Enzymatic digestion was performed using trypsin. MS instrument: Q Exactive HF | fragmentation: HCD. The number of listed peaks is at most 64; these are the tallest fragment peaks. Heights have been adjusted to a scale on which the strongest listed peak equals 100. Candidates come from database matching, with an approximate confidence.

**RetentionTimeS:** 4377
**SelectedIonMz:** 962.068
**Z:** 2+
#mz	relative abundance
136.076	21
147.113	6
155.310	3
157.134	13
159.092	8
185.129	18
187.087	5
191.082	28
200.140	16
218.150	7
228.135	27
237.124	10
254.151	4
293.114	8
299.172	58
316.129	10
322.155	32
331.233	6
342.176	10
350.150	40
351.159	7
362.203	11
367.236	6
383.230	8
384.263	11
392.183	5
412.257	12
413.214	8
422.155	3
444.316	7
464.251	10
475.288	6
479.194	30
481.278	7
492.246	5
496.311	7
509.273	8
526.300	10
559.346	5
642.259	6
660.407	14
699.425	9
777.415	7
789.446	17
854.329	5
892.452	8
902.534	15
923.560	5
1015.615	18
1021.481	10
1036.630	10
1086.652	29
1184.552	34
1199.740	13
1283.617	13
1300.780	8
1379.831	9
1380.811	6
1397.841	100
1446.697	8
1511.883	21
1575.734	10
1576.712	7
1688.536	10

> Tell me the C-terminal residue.
Lysine, symbol K.

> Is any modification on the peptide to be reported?
Yes, it bears carbamidomethylation on K13.

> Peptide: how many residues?
The peptide has 18 residues.

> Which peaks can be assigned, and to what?
y1 147.113, y4 362.203, y5 475.288, y6 660.407, y7 789.446, y8 902.534, y9 1015.615, y10 1086.652, y11 1199.740, y12 1300.780, y13 1397.841, y13++ 699.425, y14 1511.883, b2 185.129, b3 299.172, b4 412.257, b5 526.300, y13-H2O 1379.831, y13-NH3 1380.811, b5-NH3 509.273, a2 157.134, a4 384.263, int. LN-CO 200.140, int. LN 228.135, int. NLN 342.176, int. PTLA 383.230, int. PTLAL 496.311

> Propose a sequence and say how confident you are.
ALNLNPTLALIEK[+57.0215]LGGTK (prob. 90%)

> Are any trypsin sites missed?
None present.

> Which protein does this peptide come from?
Myosin light chain alkali (Mlc1, P06742), residues 37 to 54; it is shared, with other genes numbering 2.

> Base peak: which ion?
The peak at m/z 1397.841 belongs to y13, i.e. the last 13 residues (PTLALIEKLGGTK), charge 1+.

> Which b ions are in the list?
b2, b3, b4 and b5.